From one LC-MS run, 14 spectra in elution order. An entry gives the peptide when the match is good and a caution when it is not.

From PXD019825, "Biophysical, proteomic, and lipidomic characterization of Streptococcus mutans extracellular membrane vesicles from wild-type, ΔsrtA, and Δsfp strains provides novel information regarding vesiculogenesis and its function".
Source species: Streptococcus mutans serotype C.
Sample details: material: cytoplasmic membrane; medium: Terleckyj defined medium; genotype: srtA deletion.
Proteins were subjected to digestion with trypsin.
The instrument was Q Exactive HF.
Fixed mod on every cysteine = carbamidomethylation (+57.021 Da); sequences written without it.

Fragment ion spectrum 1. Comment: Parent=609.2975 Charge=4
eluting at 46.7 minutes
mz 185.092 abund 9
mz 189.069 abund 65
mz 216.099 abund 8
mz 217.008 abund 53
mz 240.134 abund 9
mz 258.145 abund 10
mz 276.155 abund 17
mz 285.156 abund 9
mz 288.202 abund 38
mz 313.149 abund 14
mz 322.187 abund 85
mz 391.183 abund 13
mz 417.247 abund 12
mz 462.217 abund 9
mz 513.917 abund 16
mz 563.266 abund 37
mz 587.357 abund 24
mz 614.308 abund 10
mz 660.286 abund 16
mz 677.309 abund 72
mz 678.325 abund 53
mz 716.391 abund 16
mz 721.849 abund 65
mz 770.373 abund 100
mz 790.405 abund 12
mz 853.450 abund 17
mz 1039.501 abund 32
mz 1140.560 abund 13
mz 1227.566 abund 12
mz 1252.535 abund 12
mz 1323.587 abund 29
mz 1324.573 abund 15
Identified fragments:
258.145	y2-H2O
276.155	y2
322.187	b3
391.183	y3
462.217	y4
563.266	y5
660.286	y6-NH3
677.309	y6
Shortlist:
- IAHPDDVKSHYYFAINTADEK (high, 90%)
Molecular formula: C110H160N28O35; Monoisotopic mass: 2433.1601 Da; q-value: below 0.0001; Species: Streptococcus mutans
Probable second peptide in the scan: GMVPSGASTGEHEAVELR (3+, m/z 609.63): b2 189.069, y2 288.202, y3 417.247, y6 716.391, y7 853.450, y10 1140.560

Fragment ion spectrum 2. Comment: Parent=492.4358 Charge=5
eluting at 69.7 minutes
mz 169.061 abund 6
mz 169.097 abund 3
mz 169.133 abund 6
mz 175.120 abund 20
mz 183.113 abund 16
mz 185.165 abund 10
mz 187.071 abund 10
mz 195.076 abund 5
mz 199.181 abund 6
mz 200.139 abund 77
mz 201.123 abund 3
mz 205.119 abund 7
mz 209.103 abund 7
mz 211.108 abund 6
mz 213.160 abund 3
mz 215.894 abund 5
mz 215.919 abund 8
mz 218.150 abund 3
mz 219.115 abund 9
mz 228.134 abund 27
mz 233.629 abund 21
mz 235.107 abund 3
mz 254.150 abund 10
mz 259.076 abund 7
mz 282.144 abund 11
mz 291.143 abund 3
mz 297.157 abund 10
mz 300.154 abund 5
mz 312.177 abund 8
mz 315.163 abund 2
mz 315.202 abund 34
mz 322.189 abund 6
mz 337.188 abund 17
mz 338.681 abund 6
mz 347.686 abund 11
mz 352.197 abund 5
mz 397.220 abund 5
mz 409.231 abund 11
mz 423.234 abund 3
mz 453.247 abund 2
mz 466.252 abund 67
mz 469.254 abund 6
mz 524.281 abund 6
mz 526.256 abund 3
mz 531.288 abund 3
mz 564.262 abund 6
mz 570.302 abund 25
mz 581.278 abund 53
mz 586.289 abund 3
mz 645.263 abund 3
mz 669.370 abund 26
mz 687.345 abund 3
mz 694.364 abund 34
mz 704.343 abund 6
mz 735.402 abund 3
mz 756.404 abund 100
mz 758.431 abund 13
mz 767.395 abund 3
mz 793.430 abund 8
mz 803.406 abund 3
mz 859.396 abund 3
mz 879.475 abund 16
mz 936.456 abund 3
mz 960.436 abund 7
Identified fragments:
169.061	b2-H2O
175.120	y1
187.071	b2
205.119	y3^2
233.629	y4^2
282.144	b3-H2O
291.143	y5^2
300.154	b3
312.177	y2
338.681	y6-H2O^2
347.686	y6^2
352.197	internal TIH
397.220	y7^2
409.231	y3
423.234	internal TIHA
453.247	internal TTIH
466.252	y4
526.256	y9-NH3^2
581.278	y5
694.364	y6
793.430	y7
936.456	b9-H2O
Shortlist:
- EGLMTTIHAYTGDQM[+15.9949]VLDGPHR (moderate, 70%)
- EGLM[+15.9949]TTIHAYTGDQMVLDGPHR (very low, 20%)
These differ only in where the modification sits.
Species: Streptococcus mutans
Probable second peptide in the scan: NLSVTFFR (2+, m/z 492.27): b2 228.134, y2 322.189, y3 469.254, y4 570.302, y5 669.370, y6 756.404

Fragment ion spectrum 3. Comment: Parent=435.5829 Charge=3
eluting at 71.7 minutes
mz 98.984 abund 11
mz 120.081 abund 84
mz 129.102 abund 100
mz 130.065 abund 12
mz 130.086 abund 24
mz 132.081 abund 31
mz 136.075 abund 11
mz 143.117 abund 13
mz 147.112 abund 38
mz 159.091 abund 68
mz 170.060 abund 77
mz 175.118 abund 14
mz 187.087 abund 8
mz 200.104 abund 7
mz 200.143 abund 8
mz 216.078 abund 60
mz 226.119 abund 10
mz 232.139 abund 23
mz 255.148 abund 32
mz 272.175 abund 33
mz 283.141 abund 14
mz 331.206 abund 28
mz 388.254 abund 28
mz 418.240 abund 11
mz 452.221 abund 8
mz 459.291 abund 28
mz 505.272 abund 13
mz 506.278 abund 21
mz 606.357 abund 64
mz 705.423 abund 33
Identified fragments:
120.081	immonium F
129.102	y1-H2O
130.086	y1-NH3
147.112	y1
159.091	immonium W
200.104	internal AAG
272.175	a2
388.254	y4
459.291	y5
606.357	y6
705.423	y7
Shortlist:
- WLGDKVFAAGLK (high, 90%)
Molecular formula: C63H97N15O15; Monoisotopic mass: 1303.7289 Da; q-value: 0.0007; Species: Streptococcus mutans

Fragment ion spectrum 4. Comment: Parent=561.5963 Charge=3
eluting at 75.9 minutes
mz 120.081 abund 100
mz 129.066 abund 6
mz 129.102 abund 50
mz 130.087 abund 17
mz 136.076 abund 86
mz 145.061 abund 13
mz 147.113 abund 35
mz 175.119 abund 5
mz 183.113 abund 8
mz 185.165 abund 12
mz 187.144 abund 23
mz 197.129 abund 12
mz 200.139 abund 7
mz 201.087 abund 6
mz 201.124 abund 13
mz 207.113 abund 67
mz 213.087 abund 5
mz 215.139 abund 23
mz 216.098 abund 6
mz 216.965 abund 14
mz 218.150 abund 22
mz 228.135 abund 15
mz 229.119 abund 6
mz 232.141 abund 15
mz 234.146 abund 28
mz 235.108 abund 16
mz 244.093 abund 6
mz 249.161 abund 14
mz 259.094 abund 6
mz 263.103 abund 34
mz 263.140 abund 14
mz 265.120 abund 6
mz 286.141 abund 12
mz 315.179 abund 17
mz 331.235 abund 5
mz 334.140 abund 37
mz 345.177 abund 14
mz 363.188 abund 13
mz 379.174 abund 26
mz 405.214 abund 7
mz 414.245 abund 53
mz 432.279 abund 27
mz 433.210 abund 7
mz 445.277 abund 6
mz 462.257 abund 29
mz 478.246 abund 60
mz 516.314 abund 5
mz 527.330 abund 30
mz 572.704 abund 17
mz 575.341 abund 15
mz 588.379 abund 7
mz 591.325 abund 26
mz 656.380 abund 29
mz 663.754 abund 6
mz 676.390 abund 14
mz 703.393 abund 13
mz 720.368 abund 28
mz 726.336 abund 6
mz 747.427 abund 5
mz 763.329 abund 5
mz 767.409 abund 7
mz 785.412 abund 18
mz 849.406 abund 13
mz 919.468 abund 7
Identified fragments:
120.081	immonium F
175.119	y1
200.139	a2
228.135	b2
232.141	y2
315.179	y3-CH4SO
379.174	y3
414.245	y4-CH4SO
478.246	y4
527.330	y5-CH4SO
591.325	y5
720.368	y6
763.329	b7
785.412	y7-CH4SO
849.406	y7
Shortlist:
- LNEDGSFAEEIVM[+15.9949]GR (very high, 99%)
Molecular formula: C70H111N19O27S; Monoisotopic mass: 1681.7618 Da; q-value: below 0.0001; Species: Streptococcus mutans

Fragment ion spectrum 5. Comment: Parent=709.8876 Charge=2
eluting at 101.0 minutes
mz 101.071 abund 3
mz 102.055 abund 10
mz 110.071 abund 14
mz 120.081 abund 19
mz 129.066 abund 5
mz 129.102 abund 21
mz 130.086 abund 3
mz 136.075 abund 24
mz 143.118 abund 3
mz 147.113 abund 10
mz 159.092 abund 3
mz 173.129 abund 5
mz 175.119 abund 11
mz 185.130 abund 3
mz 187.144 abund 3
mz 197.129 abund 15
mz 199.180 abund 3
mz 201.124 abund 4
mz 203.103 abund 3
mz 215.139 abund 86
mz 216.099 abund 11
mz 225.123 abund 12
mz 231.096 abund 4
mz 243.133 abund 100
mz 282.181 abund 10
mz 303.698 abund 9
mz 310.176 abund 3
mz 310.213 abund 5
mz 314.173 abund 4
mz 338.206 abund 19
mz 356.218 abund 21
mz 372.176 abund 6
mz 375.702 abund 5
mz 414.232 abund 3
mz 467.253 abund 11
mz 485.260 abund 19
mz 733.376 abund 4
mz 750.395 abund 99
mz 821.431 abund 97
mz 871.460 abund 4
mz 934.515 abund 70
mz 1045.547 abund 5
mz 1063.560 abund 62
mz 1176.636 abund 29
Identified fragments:
102.055	a1
136.075	immonium Y
175.119	y1
185.130	internal IA
215.139	a2
225.123	b2-H2O
243.133	b2
282.181	internal IAP
314.173	internal EIA
338.206	b3-H2O
356.218	b3
375.702	y6^2
467.253	b4-H2O
485.260	b4
733.376	y6-NH3
750.395	y6
821.431	y7
934.515	y8
1045.547	y9-H2O
1063.560	y9
1176.636	y10
Shortlist:
- EIIEIAPLAYMR (very high, 99%)
Molecular formula: C65H107N15O18S; Monoisotopic mass: 1417.7639 Da; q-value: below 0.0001; Species: Streptococcus mutans

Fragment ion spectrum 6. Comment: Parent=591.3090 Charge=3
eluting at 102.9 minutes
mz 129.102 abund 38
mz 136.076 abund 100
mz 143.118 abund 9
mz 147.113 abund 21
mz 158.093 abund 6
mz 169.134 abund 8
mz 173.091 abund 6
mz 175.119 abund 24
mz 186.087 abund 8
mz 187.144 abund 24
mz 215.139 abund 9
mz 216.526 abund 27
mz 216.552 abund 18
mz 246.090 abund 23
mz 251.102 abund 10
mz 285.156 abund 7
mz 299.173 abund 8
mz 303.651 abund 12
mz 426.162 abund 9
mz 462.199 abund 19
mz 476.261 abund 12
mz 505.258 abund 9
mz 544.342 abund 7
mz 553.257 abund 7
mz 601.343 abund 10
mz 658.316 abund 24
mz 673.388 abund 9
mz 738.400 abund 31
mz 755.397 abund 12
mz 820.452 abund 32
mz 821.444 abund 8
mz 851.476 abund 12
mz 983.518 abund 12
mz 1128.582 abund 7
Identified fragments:
129.102	y1-H2O
136.076	immonium Y
147.113	y1
187.144	y3^2
285.156	internal NGL
544.342	y5
673.388	y6
820.452	y7
983.518	y8
Shortlist:
- SSSATIELYFENGLLK (high, 90%)
Molecular formula: C80H126N18O27; Monoisotopic mass: 1770.9040 Da; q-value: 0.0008; Species: Streptococcus mutans

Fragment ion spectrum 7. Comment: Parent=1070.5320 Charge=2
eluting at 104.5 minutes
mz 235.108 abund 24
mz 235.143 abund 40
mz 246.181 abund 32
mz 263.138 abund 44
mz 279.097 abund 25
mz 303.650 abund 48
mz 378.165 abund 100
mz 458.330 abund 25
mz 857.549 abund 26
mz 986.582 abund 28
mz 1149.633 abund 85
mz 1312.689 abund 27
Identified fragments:
235.108	internal FS
235.143	a2
246.181	y2
263.138	b2
279.097	internal YD
378.165	b3
458.330	y4
857.549	y8
986.582	y9
1149.633	y10
1312.689	y11
Shortlist:
- VYDFSDTYYESVNVVIVK (high, 90%)
Molecular formula: C100H146N20O32; Monoisotopic mass: 2139.0412 Da; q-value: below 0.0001; Species: Streptococcus mutans

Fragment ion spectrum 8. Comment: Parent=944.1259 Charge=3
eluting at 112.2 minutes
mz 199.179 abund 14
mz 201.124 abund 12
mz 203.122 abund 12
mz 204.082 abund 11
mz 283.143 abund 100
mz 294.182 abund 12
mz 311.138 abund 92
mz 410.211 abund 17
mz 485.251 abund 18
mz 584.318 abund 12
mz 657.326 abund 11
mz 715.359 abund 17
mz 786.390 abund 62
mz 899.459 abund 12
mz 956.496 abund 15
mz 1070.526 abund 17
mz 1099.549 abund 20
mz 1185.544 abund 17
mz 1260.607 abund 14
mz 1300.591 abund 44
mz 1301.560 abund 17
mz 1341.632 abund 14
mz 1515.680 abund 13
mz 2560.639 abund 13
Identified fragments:
283.143	a2
311.138	b2
410.211	b3
485.251	y3
584.318	y4
715.359	y5
786.390	y6
956.496	y8
1070.526	y9
1260.607	y22^2
1300.591	y11
Shortlist:
- YFVLNDIHQGETIDDNGLAMVFYR (high, 90%)
Molecular formula: C128H188N32O39S; Monoisotopic mass: 2829.3432 Da; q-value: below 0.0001; Species: Streptococcus mutans

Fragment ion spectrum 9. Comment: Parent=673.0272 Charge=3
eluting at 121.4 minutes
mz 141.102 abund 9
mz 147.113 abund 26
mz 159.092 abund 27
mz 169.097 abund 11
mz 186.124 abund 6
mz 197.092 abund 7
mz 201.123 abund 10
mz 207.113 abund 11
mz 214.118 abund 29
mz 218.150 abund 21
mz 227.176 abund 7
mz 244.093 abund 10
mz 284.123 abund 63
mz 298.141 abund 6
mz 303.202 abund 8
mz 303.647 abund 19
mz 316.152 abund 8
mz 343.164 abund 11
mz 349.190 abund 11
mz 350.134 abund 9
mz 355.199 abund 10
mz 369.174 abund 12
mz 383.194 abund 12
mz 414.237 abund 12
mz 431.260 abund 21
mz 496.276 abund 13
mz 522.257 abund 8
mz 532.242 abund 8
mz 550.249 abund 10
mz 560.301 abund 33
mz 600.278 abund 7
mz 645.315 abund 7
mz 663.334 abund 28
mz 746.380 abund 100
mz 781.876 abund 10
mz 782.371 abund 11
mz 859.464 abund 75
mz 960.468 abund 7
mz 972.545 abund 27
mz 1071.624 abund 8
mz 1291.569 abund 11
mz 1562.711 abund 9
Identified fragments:
141.102	internal PA-CO
147.113	y1
159.092	immonium W
169.097	internal PA
201.123	internal SL
207.113	a2
227.176	internal LL
284.123	internal PAD
298.141	internal DSL-H2O
303.202	y3
316.152	internal DSL
350.134	b3
383.194	internal PADV
414.237	y4-NH3
431.260	y4
496.276	internal PADVL
522.257	a5
532.242	b5-H2O
550.249	b5
560.301	y5
663.334	b6
746.380	y6
859.464	y7
972.545	y8
1071.624	y9
Shortlist:
- YADSLLPADVLIWEQGVK (very high, 99%)
Molecular formula: C94H145N21O28; Monoisotopic mass: 2016.0568 Da; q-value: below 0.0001

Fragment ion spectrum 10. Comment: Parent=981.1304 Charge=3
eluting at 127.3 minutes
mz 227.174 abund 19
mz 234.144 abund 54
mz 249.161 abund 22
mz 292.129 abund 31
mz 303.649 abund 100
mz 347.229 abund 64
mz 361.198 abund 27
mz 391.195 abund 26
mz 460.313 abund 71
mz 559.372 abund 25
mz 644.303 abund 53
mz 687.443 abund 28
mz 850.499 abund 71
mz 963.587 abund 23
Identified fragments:
227.174	b2
234.144	y2
292.129	internal YQ
347.229	y3
391.195	internal YQV
460.313	y4
559.372	y5
687.443	y6
850.499	y7
963.587	y8
Shortlist:
- IITQEFNMYQDDSDDYLYQVILSK (high, 90%)
Molecular formula: C132H197N29O45S; Monoisotopic mass: 2940.3739 Da; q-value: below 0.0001; Species: Streptococcus mutans

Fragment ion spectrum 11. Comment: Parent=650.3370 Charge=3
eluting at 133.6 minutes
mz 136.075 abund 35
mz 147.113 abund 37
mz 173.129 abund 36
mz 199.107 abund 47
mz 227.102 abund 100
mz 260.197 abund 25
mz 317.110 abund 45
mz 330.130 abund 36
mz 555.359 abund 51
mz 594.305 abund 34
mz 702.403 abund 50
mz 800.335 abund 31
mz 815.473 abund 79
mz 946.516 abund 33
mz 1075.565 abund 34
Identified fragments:
147.113	y1
199.107	internal TP
227.102	internal PE
260.197	y2
317.110	b3
330.130	internal EEA
555.359	y5-H2O
702.403	y6
815.473	y7
946.516	y8
1075.565	y9
Shortlist:
- SNDFVLTPEMLEEAILK (high, 90%)
Molecular formula: C87H141N19O29S; Monoisotopic mass: 1947.9863 Da; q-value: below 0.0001; Species: Streptococcus mutans

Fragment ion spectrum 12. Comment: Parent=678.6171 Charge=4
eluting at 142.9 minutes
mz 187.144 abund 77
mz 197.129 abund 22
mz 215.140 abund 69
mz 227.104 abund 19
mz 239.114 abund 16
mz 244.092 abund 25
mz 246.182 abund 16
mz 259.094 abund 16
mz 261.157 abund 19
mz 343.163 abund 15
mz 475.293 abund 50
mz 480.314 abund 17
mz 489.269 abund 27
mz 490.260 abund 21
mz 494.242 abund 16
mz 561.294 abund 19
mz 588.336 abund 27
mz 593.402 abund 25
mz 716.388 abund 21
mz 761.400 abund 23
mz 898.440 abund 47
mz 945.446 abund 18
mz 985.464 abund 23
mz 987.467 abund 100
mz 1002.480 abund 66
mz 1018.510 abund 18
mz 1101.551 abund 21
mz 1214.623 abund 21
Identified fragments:
187.144	a2
197.129	b2-H2O
215.140	b2
227.104	internal EP
244.092	internal DQ
246.182	y2
343.163	internal DQV
475.293	b4
489.269	y4
588.336	y5
593.402	internal PVVALL
716.388	y6
945.446	y8
985.464	y9-NH3
1002.480	y9
1018.510	b9
1101.551	y10
1214.623	b11
Shortlist:
- TLLFIADDEPVVALLVGNDQVNEVK (high, 90%)
Molecular formula: C122H199N29O40; Monoisotopic mass: 2710.4429 Da; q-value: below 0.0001; Species: Streptococcus mutans

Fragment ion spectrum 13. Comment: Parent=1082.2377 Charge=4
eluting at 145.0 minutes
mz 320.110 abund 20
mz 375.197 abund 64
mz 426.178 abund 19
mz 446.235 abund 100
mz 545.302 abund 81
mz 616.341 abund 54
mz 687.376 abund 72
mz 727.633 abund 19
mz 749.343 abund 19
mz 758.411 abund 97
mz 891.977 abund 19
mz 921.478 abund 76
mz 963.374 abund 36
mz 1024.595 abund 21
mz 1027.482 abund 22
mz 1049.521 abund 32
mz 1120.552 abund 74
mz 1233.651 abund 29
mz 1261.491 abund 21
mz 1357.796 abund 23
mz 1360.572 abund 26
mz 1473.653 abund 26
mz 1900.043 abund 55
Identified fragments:
375.197	y4
446.235	y5
545.302	y6
616.341	y7
687.376	y8
758.411	y9
921.478	y10
963.374	b8
1049.521	y11
1120.552	y12
1233.651	y13
1261.491	b11
1360.572	b12
1473.653	b13
Shortlist:
- GYTPEHYDPSNVLTESFGQFDNYTAMQLAQYAAAVANGGK (high, 90%)
Molecular formula: C192H277N49O64S; Monoisotopic mass: 4324.9648 Da; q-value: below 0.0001; Species: Streptococcus mutans

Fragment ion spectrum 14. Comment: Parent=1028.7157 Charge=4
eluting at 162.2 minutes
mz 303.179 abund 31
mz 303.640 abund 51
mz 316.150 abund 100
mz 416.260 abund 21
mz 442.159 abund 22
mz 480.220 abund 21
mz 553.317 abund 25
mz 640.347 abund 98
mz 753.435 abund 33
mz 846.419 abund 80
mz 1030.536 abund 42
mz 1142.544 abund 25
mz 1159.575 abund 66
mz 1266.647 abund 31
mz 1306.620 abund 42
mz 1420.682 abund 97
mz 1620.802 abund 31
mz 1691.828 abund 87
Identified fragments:
303.179	y2
316.150	b3
416.260	y3
442.159	internal DYY
553.317	y4
640.347	y5
753.435	y6
846.419	y14^2
1030.536	y8
1142.544	y9-NH3
1159.575	y9
1306.620	y10
1420.682	y11
1620.802	y13
1691.828	y14
Shortlist:
- SLDYYQDFYDSFGNNAEFMIASLNFENYLSHLQR (high, 90%)
Molecular formula: C187H259N45O59S; Monoisotopic mass: 4110.8370 Da; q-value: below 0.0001; Species: Streptococcus mutans